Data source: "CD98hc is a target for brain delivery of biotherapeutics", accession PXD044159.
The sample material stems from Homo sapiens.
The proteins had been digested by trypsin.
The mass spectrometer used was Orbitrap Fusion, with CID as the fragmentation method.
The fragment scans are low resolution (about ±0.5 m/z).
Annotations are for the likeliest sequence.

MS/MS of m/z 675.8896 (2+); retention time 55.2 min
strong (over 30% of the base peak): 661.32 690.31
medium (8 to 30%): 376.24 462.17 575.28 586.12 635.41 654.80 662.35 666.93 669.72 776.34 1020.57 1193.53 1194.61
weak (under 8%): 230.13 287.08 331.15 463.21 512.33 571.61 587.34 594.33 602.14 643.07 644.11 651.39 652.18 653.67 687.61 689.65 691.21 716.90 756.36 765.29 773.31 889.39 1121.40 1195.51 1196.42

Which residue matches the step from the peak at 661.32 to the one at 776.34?
gap=115.02; residue=aspartate (D); residue mass=115.03

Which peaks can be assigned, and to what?
* 376.24 = y1
* 463.21 = y2
* 661.32 = y4
* 776.34 = y5
* 889.39 = y6
* 1020.57 = y7
* 331.15 = b1
* 462.17 = b2
* 575.28 = b3
* 690.31 = b4
* 666.93 = precursor-H2O^2
* 662.35 = y4 M+1
* 691.21 = b4 M+1

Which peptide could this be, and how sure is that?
{"[TMT6plex]-TMIDPTSK[TMT6plex]": "near certain"}

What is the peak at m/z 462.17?
m/z 462.17 is due to b2, that is, the first 2 residues (TM), charge 1+.